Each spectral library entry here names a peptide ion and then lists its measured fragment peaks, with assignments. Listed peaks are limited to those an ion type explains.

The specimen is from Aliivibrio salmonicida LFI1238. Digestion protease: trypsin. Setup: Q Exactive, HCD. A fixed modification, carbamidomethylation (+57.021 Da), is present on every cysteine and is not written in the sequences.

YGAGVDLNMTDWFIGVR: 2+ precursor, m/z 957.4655
136.076 69 Imm-Y
157.097 11 int(GV)
158.092 8 y1-NH3
159.092 9 Imm-W
171.113 4 int(IG)
175.119 43 y1
186.087 16 int(GAG)
193.097 12 a2
200.139 8 int(LN-CO)
201.123 17 int(DL-CO)
215.103 6 int(VD)
221.092 70 b2
228.134 14 int(LN)
229.118 13 int(DL)
246.090 4 int(NM)
257.161 37 y2-NH3
272.124 26 int(GVD)
274.118 6 b3-H2O
274.187 7 y2
285.156 26 int(GAGV)
292.129 24 b3
302.114 4 int(DW)
314.184 6 y3-NH3
318.181 4 int(FIG)
321.156 18 a4
331.209 70 y3
334.155 4 int(WF)
343.161 28 int(DLN)
349.151 39 b4
403.161 4 int(TDW)
420.224 52 a5
427.266 7 y4-NH3
444.293 31 y4
448.219 10 b5
535.251 5 a6
545.235 12 b6-H2O
563.246 10 b6
591.361 31 y5
658.320 5 b7-H2O
773.347 5 b8-NH3
777.440 100 y6
892.467 29 y7
993.515 64 y8
1124.556 51 y9
1221.575 13 y10-NH3
1238.600 75 y10
1334.661 4 y11-NH3
1351.684 41 y11
1449.690 8 y12-NH3
1466.710 67 y12
1565.778 6 y13
1622.799 8 y14
Posterior probability: 0.99

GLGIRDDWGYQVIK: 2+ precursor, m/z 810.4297
129.102 83 y1-H2O
130.086 52 y1-NH3
136.076 87 Imm-Y
143.118 32 a2
147.113 100 y1
159.092 12 Imm-W
171.113 24 b2
185.165 12 int(VI-CO)
193.097 12 int(GY-CO)
200.139 8 a3
210.124 5 b3-H2O
213.160 6 int(VI)
221.093 12 int(GY)
228.134 28 b3
242.186 16 y2-H2O
260.197 88 y2
292.129 20 int(YQ)
341.218 6 b4
349.149 10 int(GYQ)
359.265 25 y3
470.298 7 y4-NH3
485.739 9 b9(2+)
487.325 11 y4
553.275 32 y9-H2O(2+)
558.268 7 b10-H2O(2+)
567.273 15 b10(2+)
612.345 10 b6
622.298 6 b11-H2O(2+)
622.795 7 b11-H2O(2+) isotope
631.301 31 b11(2+)
671.831 4 b12-H2O(2+)
680.836 8 b12(2+)
681.337 10 b12(2+) isotope
707.405 7 y6
727.373 61 b7
801.918 12 parent-NH3(2+)
885.455 6 a8
893.491 14 y7
913.451 23 b8
970.475 75 b9
1133.537 61 b10
1233.603 16 a11
1261.597 70 b11
1332.670 38 a12
1360.665 53 b12
1445.745 11 a13
1473.751 19 b13
Posterior probability: 0.99

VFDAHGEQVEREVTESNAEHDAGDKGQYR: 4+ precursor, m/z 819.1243
247.144 28 b2
253.093 20 int(HD)
263.102 8 int(FD)
324.130 17 int(DAH)
338.182 7 y2
362.170 58 b3
433.208 8 b4
447.725 28 y8(2+)
471.198 7 int(FDAH)
505.239 12 y9(2+)
523.262 27 y4
542.272 37 a5
570.267 32 b5
573.768 83 y10(2+)
627.291 7 b6
638.291 10 y11(2+)
651.357 100 y5
673.807 9 y12(2+)
699.323 10 b12(2+)
699.827 10 b12(2+) isotope
728.833 24 y26(4+)
729.084 31 y26(4+) isotope
729.335 27 y26(4+) 2nd isotope
748.859 11 b13(2+)
755.674 8 b20(3+)
756.009 15 b20(3+) isotope
757.591 26 y27(4+)
757.840 40 y27(4+) isotope
758.091 37 y27(4+) 2nd isotope
766.386 10 y6
774.345 19 y14(2+)
794.019 22 b21(3+)
794.356 65 y28(4+)
794.608 56 y28(4+) isotope
799.389 7 b14(2+)
814.621 21 parent-H2O(4+)
814.872 49 parent-NH3(4+)
815.123 45 parent-NH3(4+) isotope
823.404 45 y7
840.056 11 y22(3+)
863.907 9 b15(2+)
875.047 11 b24(3+)
875.382 21 b24(3+) isotope
883.068 14 y23(3+)
889.390 15 y16(2+)
894.443 83 y8
902.078 96 y24(3+)
947.765 53 y25(3+)
964.444 13 b17(2+)
971.442 26 y26(3+)
992.440 8 y9-NH3
999.961 9 b18(2+)
1000.461 13 b18(2+) isotope
1009.470 70 y9
1009.785 60 y27(3+)
1058.813 8 y28(3+)
1064.481 23 b19(2+)
1146.527 32 y10
1275.573 7 y11
1352.616 8 y24(2+)
Posterior probability: 0.99

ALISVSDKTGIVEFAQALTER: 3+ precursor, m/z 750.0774
157.134 82 a2
159.113 14 int(SV-CO)
169.097 12 int(SV-H2O)
171.113 16 int(GI)
173.128 14 int(IS-CO)
175.119 73 y1
183.113 19 int(IS-H2O)
185.129 92 b2
187.108 18 int(SV)
187.144 20 int(LT-CO)
191.118 10 int(FA-CO)
197.128 14 int(LT-H2O)
199.181 21 int(LI-CO)
200.103 16 int(AQ)
201.123 45 int(IS)
215.139 20 int(LT)
219.113 15 int(FA)
227.175 14 int(LI)
229.118 38 int(VE)
244.129 10 int(DK)
249.123 14 int(EF-CO)
277.118 11 int(EF)
298.213 28 b3
304.161 19 y2
331.162 13 int(SDK)
347.171 10 int(FAQ)
350.193 13 y6-H2O(2+)
367.234 28 b4-H2O
371.229 13 int(TGIV)
376.187 11 int(VEF)
385.244 15 b4
388.182 11 y3-NH3
405.209 66 y3
466.303 19 b5-H2O
518.294 62 y4
589.331 85 y5
700.365 22 y6-NH3
717.389 87 y6
722.383 10 b14-NH3(2+)
757.904 13 b15-NH3(2+)
758.404 17 b15-NH3(2+) isotope
788.425 100 y7
797.445 22 b8-NH3
882.960 10 y16(2+)
935.495 81 y8
972.539 32 b10
976.010 14 y18(2+)
1064.537 74 y9
1085.622 30 b11
1163.605 52 y10
1313.732 16 b13
1333.714 28 y12
1434.760 24 y13
Posterior probability: 0.99

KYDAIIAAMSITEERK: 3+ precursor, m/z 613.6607
129.102 75 y1-H2O
130.086 16 y1-NH3
136.076 69 Imm-Y
147.113 19 y1
157.134 15 int(AI-CO)
159.076 12 int(DA-CO)
173.129 21 int(SI-CO)
183.113 7 int(SI-H2O)
185.128 10 int(AI)
187.072 8 int(DA)
187.144 6 int(IT-CO)
197.129 10 int(IT-H2O)
201.123 19 int(SI)
215.139 9 int(IT)
219.080 8 int(MS)
279.097 14 int(YD)
300.155 17 int(DAI)
303.214 16 y2
331.677 12 y5(2+)
350.135 19 int(YDA)
352.703 7 b6(2+)
388.221 20 b7(2+)
407.193 6 b3
423.739 7 b8(2+)
431.735 8 y7(2+)
432.258 22 y3
463.220 10 int(YDAI)
478.228 6 b4
497.255 10 y8(2+)
561.300 20 y4
563.320 8 a5
591.314 36 b5
662.346 100 y5
704.398 32 b6
774.404 7 y14(2+)
775.433 63 b7
846.472 40 b8
862.463 77 y7
977.510 9 b9
993.503 28 y8
1046.532 11 b10-H2O
1064.543 24 b10
1135.578 25 y10
1248.665 10 y11
Posterior probability: 0.99